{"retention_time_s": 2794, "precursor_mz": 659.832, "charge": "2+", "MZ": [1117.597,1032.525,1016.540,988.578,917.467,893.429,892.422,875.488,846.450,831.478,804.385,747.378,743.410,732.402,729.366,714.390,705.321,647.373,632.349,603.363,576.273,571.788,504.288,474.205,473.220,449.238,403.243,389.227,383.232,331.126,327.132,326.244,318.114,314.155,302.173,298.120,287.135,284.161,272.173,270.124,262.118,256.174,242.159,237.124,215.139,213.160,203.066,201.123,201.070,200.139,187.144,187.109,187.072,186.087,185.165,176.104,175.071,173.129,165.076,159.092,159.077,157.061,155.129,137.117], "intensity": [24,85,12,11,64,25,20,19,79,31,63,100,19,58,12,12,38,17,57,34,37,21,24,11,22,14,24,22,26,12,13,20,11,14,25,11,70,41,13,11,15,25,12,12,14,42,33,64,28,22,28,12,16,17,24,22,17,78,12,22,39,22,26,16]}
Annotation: 155.13 y1 | 256.17 y2 | 403.24 y3 | 504.29 y4 | 632.35 y6 | 747.38 y7 | 846.45 y8 | 1032.53 y9 | 159.08 b2 | 287.14 b3 | 473.22 b4 | 137.12 y1-H2O | 729.37 y7-H2O | 571.79 y10-H2O++ | 159.09 immonium W
Candidate: TGQWVDGATFTK(+8.01)
ID confidence: almost certain
Next best: none in contention
Modified residues: a heavy SILAC label on K12 | Formula: C53[13C]6H87N13[15N]2O19 | Share of listed intensity explained: 34% | Bonds covered: 9 of 11 | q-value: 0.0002 | Observed mass: 1317.649 Da | Stretches of unproven order: T1-G2, G7-A8

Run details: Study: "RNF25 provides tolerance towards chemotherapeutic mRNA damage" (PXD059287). Sample species: Homo sapiens. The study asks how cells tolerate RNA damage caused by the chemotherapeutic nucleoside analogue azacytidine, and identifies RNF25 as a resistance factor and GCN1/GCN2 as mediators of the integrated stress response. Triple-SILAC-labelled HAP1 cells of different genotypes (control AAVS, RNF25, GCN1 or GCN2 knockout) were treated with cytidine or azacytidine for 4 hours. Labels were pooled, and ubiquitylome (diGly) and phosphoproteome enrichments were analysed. Experimental condition: strain: HAP1; material: cells; dose: 5 µM; time: 4 hours; extract: diGly (ubiquitin remnant) peptide enrichment. Protease: trypsin. Instrument used: Q Exactive Plus. Fragmentation used: HCD.